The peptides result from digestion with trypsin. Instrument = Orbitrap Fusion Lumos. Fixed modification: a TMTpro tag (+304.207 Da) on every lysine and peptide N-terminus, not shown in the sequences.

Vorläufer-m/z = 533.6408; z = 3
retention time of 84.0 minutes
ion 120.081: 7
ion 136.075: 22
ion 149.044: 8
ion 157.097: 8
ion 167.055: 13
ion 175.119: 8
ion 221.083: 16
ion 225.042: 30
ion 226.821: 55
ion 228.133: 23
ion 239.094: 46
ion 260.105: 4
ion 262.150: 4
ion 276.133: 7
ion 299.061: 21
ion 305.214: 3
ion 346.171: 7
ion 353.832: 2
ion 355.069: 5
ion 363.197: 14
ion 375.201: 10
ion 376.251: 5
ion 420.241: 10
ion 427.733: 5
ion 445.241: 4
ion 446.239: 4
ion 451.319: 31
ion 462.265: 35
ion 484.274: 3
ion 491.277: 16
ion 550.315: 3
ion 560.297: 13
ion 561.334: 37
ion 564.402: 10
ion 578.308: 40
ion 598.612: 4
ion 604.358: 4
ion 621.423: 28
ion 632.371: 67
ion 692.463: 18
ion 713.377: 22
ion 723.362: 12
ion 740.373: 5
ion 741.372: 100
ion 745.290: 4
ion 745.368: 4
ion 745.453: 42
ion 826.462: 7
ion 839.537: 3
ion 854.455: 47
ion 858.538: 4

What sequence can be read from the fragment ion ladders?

The precursor at m/z 533.6408, charge 3+, has a neutral mass of 1597.901 Da.

The y ladder begins at 19.018 (water plus a proton) and is read from the C-terminus:
y1 175.119: +156.101 = R
y2 262.150: +87.031 = S
y3 363.197: +101.047 = T
y4 462.265: +99.068 = V
y5 561.334: +99.069 = V
y6 632.371: +71.037 = A
y7 745.453: +113.082 = L/I
y8 858.538: +113.085 = L/I
Spacing between the final y ion and MH+: 740.37 = a gap that this step does not resolve

From a start of one proton (1.007), the b ions read from the N-terminal end:
b1 376.251: +375.244 = A with the terminal +304.21
b2 491.277: +115.026 = D
b3 578.308: +87.031 = S
b4 741.372: +163.064 = Y
b5 854.455: +113.083 = L/I

The spectrum matches ADSYILAVVTSR, whose calculated mass is 1597.900 Da. The mass differences alone cannot distinguish L from I.

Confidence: near certain, 99%
Fragment annotation: immonium Y = 136.075, y1 = 175.119, y2 = 262.150, whole tag = 305.214, y3-NH3 = 346.171, y3 = 363.197, b1 = 376.251, y4-NH3 = 445.241, y4 = 462.265, b2 = 491.277, a3 = 550.315, b3-H2O = 560.297, y5 = 561.334, b3 = 578.308, y6 = 632.371, a4 = 713.377, b4-H2O = 723.362, b4 = 741.372, y7 = 745.453, a5 = 826.462, b5 = 854.455, y8 = 858.538